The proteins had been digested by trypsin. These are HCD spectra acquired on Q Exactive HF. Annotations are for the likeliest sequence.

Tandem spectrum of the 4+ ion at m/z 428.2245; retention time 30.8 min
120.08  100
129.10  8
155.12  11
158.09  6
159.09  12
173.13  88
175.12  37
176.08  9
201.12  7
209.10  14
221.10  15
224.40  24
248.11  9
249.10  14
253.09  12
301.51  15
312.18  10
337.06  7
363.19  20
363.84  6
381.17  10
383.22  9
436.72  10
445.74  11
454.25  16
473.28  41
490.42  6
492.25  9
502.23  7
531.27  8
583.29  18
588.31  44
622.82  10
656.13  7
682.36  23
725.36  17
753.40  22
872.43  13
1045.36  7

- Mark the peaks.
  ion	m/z
y(1) +R	175.12
y(4) +GLQ	473.28
y(5) +D	588.31
y(6) +H	725.36
y(6)++	363.19
y(7) +F	872.43
y(7)++	436.72
y(11)++	622.82
b(2) +TV	201.12
y(1)-NH3	158.09
a(2)	173.13
HD internal	253.09
imm F	120.08

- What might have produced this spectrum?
  TVQHTSLAFHDGLQR [0.99]

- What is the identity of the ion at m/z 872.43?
  Ion: y(7). m/z: 872.43. Corresponds to the last 7 residues (FHDGLQR), charge 1+.

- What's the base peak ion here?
  Peak m/z 120.08 -> imm F: the immonium ion of phenylalanine.

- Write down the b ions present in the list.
  b2.